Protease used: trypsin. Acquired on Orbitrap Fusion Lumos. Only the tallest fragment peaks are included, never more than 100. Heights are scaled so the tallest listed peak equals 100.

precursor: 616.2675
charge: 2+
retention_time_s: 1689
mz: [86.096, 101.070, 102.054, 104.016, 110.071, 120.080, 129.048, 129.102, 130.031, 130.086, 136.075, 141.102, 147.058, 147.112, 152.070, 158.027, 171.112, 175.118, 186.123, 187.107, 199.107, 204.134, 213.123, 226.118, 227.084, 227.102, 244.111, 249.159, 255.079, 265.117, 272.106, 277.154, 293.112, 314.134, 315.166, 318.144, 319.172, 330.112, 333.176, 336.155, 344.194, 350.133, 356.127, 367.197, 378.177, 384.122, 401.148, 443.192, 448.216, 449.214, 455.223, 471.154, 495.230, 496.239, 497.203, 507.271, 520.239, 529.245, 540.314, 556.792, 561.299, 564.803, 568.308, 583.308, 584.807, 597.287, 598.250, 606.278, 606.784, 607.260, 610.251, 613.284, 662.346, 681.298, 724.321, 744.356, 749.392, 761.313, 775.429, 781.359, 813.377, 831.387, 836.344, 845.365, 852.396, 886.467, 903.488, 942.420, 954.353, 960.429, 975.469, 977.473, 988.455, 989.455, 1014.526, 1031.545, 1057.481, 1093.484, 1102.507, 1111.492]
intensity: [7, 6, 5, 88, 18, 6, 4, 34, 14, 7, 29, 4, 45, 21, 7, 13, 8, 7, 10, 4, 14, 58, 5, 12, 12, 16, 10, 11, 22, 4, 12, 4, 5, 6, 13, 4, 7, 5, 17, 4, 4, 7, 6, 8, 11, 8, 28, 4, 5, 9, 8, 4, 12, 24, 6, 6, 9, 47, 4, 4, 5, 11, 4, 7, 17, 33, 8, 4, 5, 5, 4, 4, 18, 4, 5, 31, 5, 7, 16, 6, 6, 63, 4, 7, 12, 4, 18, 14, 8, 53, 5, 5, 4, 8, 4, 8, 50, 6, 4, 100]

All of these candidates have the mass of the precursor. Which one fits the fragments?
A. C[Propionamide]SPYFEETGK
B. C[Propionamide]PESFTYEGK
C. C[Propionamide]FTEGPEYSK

B. Matched b and y ions: 4 for A, 12 for B and 3 for C.

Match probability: 90%
Annotated peaks:
831.39  y7
204.13  y2
960.43  y8
1057.48  y9
529.25  y9^2
147.06  a1
129.10  y1-18
597.29  y5
744.36  y6
136.08  immonium Y
401.15  b3
496.24  y4
147.11  y1
333.18  y3
227.10  internal-PE
199.11  internal-PE-28
942.42  y8-18
315.17  y3-18
272.11  b2
244.11  a2
186.12  y2-18
520.24  y9-18^2
350.13  internal-YEG
130.09  y1-17
120.08  immonium F
314.13  internal-PES
813.38  y7-18
293.11  internal-YE
102.05  immonium E
607.26  precursor-18^2
265.12  internal-TY
187.11  y2-17
336.16  internal-SFT
318.14  internal-SFT-18